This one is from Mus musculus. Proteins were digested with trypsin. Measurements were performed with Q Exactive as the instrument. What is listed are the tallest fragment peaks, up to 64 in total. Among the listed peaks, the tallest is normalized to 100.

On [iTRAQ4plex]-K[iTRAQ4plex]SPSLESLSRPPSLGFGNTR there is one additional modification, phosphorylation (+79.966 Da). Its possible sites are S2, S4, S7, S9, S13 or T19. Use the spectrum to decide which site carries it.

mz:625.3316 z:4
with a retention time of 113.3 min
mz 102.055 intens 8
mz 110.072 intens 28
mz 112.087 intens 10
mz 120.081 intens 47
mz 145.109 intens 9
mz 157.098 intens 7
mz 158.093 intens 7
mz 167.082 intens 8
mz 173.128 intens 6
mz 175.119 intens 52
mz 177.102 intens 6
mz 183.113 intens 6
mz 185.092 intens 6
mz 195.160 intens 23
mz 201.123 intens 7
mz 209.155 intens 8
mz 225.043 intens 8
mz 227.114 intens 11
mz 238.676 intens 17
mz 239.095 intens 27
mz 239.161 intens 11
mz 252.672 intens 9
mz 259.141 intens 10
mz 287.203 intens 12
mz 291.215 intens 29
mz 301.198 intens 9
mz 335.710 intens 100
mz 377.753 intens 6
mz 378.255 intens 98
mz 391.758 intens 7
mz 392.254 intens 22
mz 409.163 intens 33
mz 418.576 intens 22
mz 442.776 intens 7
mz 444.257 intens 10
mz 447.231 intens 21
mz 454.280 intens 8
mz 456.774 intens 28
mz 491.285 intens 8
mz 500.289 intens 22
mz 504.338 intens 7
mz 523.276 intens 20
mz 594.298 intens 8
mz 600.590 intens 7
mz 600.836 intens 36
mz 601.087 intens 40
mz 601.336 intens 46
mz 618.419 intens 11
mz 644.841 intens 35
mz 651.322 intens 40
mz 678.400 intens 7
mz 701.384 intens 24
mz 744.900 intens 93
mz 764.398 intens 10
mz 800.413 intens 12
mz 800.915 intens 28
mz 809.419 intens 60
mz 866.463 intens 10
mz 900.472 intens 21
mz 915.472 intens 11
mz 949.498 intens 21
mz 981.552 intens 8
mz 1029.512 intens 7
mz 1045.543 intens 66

It sits on S4: [iTRAQ4plex]-K[iTRAQ4plex]SPS[Phospho]LESLSRPPSLGFGNTR. Evidence: b2^2+ at 252.672, b3^2+ at 301.198 and b2 at 504.338. Fits S4. Does not fit S2. Checked against y14^2+ at 744.900 and y15^2+ at 809.419: S4 fits, no fit for S7. The signal assigned to y12^2+ at 644.841, y14^2+ at 744.900 and y15^2+ at 809.419 is compatible with S4 and not with S9.

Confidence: confident, 99%
Annotated peaks:
| m/z | ion |
|---|---|
| 102.06 | immonium E |
| 112.09 | immonium R-NH3 |
| 120.08 | immonium F |
| 145.11 | intact tag |
| 157.10 | internal-SP-CO |
| 158.09 | y1-NH3 |
| 167.08 | internal-SP-H2O |
| 173.13 | internal-SL-CO |
| 175.12 | y1 |
| 183.11 | internal-SL-H2O |
| 185.09 | internal-SP |
| 201.12 | internal-SL |
| 209.16 | b1^2+ |
| 252.67 | b2^2+ |
| 259.14 | y2-NH3 |
| 301.20 | b3^2+ |
| 335.71 | b4-H3PO4^2+ |
| 392.25 | b5-H3PO4^2+ |
| 444.26 | internal-SLSR |
| 447.23 | y4 |
| 454.28 | internal-LSRP |
| 456.77 | b6-H3PO4^2+ |
| 500.29 | b7-H3PO4^2+ |
| 504.34 | b2 |
| 523.28 | y10^2+ |
| 594.30 | y5 |
| 600.84 | prec-H3PO4^4+ |
| 601.09 | prec-H3PO4^4+ 13C |
| 601.34 | prec-H3PO4^4+ 13C2 |
| 644.84 | y12^2+ |
| 651.32 | y6 |
| 678.40 | b10-H3PO4^2+ |
| 701.38 | y13^2+ |
| 744.90 | y14^2+ |
| 764.40 | y7 |
| 800.41 | y15-H2O^2+ |
| 800.92 | y15-NH3^2+ |
| 809.42 | y15^2+ |
| 900.47 | y17-H3PO4^2+ |
| 1045.54 | y10 |